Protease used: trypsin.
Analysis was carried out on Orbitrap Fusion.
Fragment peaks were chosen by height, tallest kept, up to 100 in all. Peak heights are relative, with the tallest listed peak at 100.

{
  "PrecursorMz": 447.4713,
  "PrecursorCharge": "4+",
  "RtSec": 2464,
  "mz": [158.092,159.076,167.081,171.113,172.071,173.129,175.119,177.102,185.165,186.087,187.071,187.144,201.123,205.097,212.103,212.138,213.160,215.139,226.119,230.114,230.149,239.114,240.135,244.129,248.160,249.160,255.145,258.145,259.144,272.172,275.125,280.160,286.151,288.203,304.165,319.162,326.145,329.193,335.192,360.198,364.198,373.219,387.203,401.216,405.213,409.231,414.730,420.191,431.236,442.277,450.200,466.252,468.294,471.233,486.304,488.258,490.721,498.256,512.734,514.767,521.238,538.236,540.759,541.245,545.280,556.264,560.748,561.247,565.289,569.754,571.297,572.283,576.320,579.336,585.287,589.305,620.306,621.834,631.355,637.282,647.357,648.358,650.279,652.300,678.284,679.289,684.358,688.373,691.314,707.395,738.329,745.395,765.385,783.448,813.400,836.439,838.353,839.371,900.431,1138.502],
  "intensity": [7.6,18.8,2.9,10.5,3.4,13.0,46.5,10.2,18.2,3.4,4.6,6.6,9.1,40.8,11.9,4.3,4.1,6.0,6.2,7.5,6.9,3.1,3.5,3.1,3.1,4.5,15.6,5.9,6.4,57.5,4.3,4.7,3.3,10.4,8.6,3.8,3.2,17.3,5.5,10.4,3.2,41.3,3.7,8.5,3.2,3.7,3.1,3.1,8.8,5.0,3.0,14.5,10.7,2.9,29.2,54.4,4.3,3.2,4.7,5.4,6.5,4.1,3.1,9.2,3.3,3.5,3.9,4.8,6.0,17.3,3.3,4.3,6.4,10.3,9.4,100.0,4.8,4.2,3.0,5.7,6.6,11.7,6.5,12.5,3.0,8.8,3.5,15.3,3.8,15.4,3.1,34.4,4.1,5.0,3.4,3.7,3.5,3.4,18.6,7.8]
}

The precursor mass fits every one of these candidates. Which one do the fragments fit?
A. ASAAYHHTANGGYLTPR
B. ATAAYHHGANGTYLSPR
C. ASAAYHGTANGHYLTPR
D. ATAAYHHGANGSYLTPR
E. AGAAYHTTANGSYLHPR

A.

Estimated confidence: 0.99
Peak annotations: 158.092 y1-NH3; 159.076 b2; 175.119 y1; 212.103 b3-H2O; 230.114 b3; 255.145 y2-NH3; 272.172 y2; 373.219 y3; 420.191 b8²⁺; 468.294 y4-H2O; 486.304 y4; 512.734 b10²⁺; 541.245 b11²⁺; 560.748 b12-H2O²⁺; 561.247 b12-NH3²⁺; 569.754 b12²⁺; 585.287 y11-NH3²⁺; 631.355 y5-H2O; 688.373 y6-H2O; 738.329 b7; 745.395 y7-H2O; 839.371 b8; 1138.502 b12
Probable co-eluting peptide: FGVTGAGQR (2+), giving 205.097 b2; 304.165 b3; 360.198 y3; 405.213 b4; 431.236 y4; 488.258 y5; 589.305 y6